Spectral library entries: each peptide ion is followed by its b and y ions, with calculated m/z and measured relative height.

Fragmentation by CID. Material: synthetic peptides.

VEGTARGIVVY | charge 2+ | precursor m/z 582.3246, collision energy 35
182.081 : 10 y1,
229.118 : 7 b2,
281.150 : 29 y2,
286.140 : 1 b3,
380.218 : 9 y3,
387.187 : 2 b4,
392.719 : 4 b8²⁺,
442.253 : 57 b9²⁺,
458.225 : 2 b5,
468.269 : 4 y9²⁺,
491.788 : 86 b10²⁺,
532.790 : 2 y10²⁺,
550.324 : 8 y5,
614.326 : 6 b6,
671.347 : 2 b7,
706.425 : 3 y6,
777.462 : 6 y7,
784.431 : 37 b8,
878.509 : 2 y8,
883.500 : 100 b9,
935.531 : 21 y9,
982.568 : 44 b10

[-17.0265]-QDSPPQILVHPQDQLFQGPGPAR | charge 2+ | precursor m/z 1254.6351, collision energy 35
497.283 : 2 y5,
554.305 : 6 y6,
636.262 : 9 b6,
682.363 : 1 y7,
749.346 : 19 b7,
774.389 : 1 y14²⁺,
829.432 : 8 y8,
862.430 : 16 b8,
880.466 : 3 y16²⁺,
913.957 : 2 b16²⁺,
937.008 : 4 y17²⁺,
942.516 : 2 y9,
961.499 : 12 b9,
1006.497 : 1 b18²⁺,
1049.563 : 6 y19²⁺,
1055.024 : 4 b19²⁺,
1070.574 : 34 y10,
1098.558 : 53 b10,
1132.061 : 1 b21²⁺,
1141.606 : 54 y21²⁺,
1167.579 : 1 b22²⁺,
1185.601 : 8 y11,
1195.611 : 2 b11,
1313.660 : 3 y12,
1323.669 : 3 b12,
1410.712 : 100 y13,
1438.696 : 15 b13,
1547.771 : 56 y14,
1566.755 : 1 b14,
1646.840 : 12 y15,
1679.839 : 3 b15,
1759.924 : 10 y16,
1826.907 : 4 b16,
1954.966 : 6 b17

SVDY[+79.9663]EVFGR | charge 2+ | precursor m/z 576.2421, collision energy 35
175.119 : 2 y1,
187.108 : 10 b2,
232.140 : 20 y2,
302.135 : 5 b3,
379.209 : 42 y3,
478.277 : 13 y4,
483.192 : 39 y7²⁺,
532.726 : 6 y8²⁺,
545.164 : 14 b4,
607.320 : 10 y5,
674.207 : 8 b5,
773.275 : 15 b6,
850.349 : 13 y6,
920.344 : 12 b7,
965.376 : 100 y7,
977.365 : 3 b8

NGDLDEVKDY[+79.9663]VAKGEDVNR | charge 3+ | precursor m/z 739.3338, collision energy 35
252.132 : 1 y4²⁺,
287.099 : 6 b3,
289.162 : 3 y2,
345.164 : 2 y6²⁺,
388.230 : 25 y3,
400.183 : 5 b4,
409.212 : 11 y7²⁺,
436.211 : 1 b8²⁺,
444.730 : 7 y8²⁺,
493.725 : 1 b9²⁺,
494.265 : 4 y9²⁺,
503.257 : 14 y4,
515.210 : 5 b5,
615.779 : 29 y10²⁺,
632.300 : 14 y5,
644.252 : 61 b6,
664.774 : 5 b11²⁺,
673.293 : 25 y11²⁺,
689.321 : 100 y6,
700.292 : 8 b12²⁺,
743.321 : 2 b7,
764.340 : 3 b13²⁺,
786.875 : 19 y13²⁺,
792.851 : 6 b14²⁺,
817.416 : 17 y7,
851.396 : 20 y14²⁺,
857.372 : 9 b15²⁺,
871.416 : 3 b8,
888.453 : 14 y8,
908.909 : 42 y15²⁺,
914.885 : 29 b16²⁺,
964.420 : 4 b17²⁺,
965.451 : 31 y16²⁺,
986.443 : 21 b9,
987.522 : 6 y9,
1021.441 : 5 b18²⁺,
1022.965 : 9 y17²⁺,
1051.475 : 6 y18²⁺,
1229.472 : 4 b10,
1230.551 : 5 y10,
1328.541 : 8 b11,
1345.578 : 1 y11,
1399.578 : 13 b12

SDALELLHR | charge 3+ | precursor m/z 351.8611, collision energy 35
175.119 : 9 y1,
203.066 : 21 b2,
269.677 : 3 y4²⁺,
274.103 : 97 b3,
312.178 : 5 y2,
334.198 : 22 y5²⁺,
390.740 : 18 y6²⁺,
425.262 : 4 y3,
426.259 : 100 y7²⁺,
483.772 : 12 y8²⁺,
538.346 : 2 y4,
667.389 : 2 y5

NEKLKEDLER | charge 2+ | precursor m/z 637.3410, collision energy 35
304.162 : 6 y2,
372.188 : 47 b3,
395.209 : 1 y6²⁺,
417.246 : 56 y3,
429.222 : 100 b7²⁺,
451.751 : 2 y7²⁺,
485.272 : 14 b4,
485.764 : 4 b8²⁺,
515.798 : 16 y8²⁺,
532.273 : 29 y4,
550.285 : 3 b9²⁺,
580.320 : 83 y9²⁺,
613.367 : 7 b5,
661.315 : 45 y5,
742.409 : 3 b6,
789.410 : 33 y6,
857.436 : 20 b7,
902.494 : 45 y7,
970.520 : 6 b8,
1030.589 : 2 y8,
1099.563 : 12 b9

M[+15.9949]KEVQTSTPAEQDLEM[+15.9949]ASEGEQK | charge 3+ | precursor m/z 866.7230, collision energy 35
275.171 : 4 y2,
276.138 : 1 b2,
339.159 : 2 y6²⁺,
367.181 : 2 b6²⁺,
404.214 : 3 y3,
405.180 : 1 b3,
448.195 : 1 y8²⁺,
461.235 : 22 y4,
504.249 : 6 b4,
509.747 : 1 b9²⁺,
512.716 : 2 y9²⁺,
569.258 : 5 y10²⁺,
590.278 : 14 y5,
609.787 : 5 b11²⁺,
626.772 : 4 y11²⁺,
632.307 : 9 b5,
673.816 : 5 b12²⁺,
677.310 : 31 y6,
690.801 : 3 y12²⁺,
731.330 : 17 b13²⁺,
733.355 : 9 b6,
748.347 : 18 y7,
755.322 : 6 y13²⁺,
787.872 : 9 b14²⁺,
820.387 : 15 b7,
839.367 : 100 y15²⁺,
852.393 : 7 b15²⁺,
889.891 : 14 y16²⁺,
895.383 : 20 y8,
921.435 : 42 b8,
925.911 : 5 b16²⁺,
933.407 : 4 y17²⁺,
961.430 : 15 b17²⁺,
983.931 : 11 y18²⁺,
1004.946 : 9 b18²⁺,
1024.425 : 22 y9,
1047.960 : 6 y19²⁺,
1069.467 : 19 b19²⁺,
1089.525 : 9 b10,
1097.494 : 5 y20²⁺,
1137.509 : 11 y10,
1162.016 : 1 y21²⁺,
1162.499 : 24 b21²⁺,
1218.567 : 6 b11,
1226.528 : 14 b22²⁺,
1252.536 : 9 y11,
1346.626 : 1 b12,
1380.595 : 4 y12,
1461.653 : 1 b13,
1509.637 : 2 y13,
1574.737 : 2 b14,
1677.727 : 3 y15